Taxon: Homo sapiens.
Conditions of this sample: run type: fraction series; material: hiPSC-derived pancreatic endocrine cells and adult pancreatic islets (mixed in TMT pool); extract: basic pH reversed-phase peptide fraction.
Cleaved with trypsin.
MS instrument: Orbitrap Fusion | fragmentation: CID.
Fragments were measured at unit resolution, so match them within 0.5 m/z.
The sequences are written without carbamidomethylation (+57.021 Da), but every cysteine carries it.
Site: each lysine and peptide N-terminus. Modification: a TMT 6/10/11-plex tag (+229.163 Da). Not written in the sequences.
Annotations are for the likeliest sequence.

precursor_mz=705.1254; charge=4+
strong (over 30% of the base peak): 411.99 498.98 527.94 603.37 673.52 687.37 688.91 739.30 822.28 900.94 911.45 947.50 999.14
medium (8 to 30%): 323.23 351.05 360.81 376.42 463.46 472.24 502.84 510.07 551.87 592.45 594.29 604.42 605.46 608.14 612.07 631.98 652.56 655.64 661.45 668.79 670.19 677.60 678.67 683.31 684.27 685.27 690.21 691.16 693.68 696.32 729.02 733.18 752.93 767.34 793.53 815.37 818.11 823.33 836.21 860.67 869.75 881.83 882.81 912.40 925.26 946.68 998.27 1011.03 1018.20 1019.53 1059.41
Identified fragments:
612.07: y5
822.28: y7 +PL
752.93: y11(2+)
882.81: y13(2+) +ME
911.45: y14(2+) +G
1011.03: y16(2+) +QA
1059.41: y17(2+) +P
739.30: y18(3+) +P
472.24: b2 +EL
603.37: b3 +M
925.26: b6 +PPQ
900.94: b12(2+)
604.42: b3 isotope
823.33: y7 isotope
Peptide candidates:
#1 ELMPPQAGMEKEPVPLQHGDR: 99%
PTMs: only the fixed ones | Chemical formula: C117[13C]8H203N31[15N]2O36S2 | Theoretical neutral mass: 2816.4719 Da | Mass error: +0.2 ppm | Share of listed intensity explained: 34% | Bonds covered: 11 of 20 | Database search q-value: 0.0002 | Protein match: Deubiquitinating protein VCPIP1 (VCPIP1, Q96JH7) | Location: 825-845 | Taxon: Homo sapiens | Precursor neutral mass: 2816.472 Da